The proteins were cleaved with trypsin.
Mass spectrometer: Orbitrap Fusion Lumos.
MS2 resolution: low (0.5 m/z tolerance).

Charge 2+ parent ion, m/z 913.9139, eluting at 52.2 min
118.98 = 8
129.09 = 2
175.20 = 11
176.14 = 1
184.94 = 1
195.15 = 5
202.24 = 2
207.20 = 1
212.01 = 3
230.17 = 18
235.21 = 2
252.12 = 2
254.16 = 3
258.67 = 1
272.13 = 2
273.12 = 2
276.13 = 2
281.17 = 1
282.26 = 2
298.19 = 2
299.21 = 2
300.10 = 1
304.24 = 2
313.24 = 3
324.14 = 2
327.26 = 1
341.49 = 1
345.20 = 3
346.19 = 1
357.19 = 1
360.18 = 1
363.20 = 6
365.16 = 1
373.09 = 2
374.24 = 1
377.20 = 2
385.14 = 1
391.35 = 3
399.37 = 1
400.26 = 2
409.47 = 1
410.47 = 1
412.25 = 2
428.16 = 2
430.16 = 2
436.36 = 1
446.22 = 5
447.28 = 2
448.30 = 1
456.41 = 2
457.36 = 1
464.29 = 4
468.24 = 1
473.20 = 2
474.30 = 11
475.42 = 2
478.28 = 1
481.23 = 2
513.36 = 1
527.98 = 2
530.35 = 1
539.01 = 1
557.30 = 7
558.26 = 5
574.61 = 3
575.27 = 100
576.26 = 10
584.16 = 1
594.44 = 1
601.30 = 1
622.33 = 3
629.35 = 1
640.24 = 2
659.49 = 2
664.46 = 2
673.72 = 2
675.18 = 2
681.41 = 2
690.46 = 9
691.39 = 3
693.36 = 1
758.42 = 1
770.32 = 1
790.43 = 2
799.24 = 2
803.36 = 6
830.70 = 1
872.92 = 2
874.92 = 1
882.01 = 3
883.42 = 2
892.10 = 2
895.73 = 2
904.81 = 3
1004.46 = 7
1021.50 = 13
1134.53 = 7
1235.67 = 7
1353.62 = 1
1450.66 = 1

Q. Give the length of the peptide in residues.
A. Residues: 15.

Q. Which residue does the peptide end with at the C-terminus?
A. The residue is arginine (R).

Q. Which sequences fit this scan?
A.
- TQM[Oxidation]SQTIW[Dioxidation]LDPSSER: probable, 90%

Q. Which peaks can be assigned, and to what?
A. y_1 (175.20), b_2-H2O (212.01), b_2 (230.17), y_2 (304.24), b_3 (377.20), y_3 (391.35), b_4-H2O (446.22), b_4 (464.29), y_5-H2O (557.30), y_5 (575.27), y_5 isotope (576.26), y_6 (690.46), y_6 isotope (691.39), y_7 (803.36), y_8-NH3 (1004.46), y_8 (1021.50), y_9 (1134.53)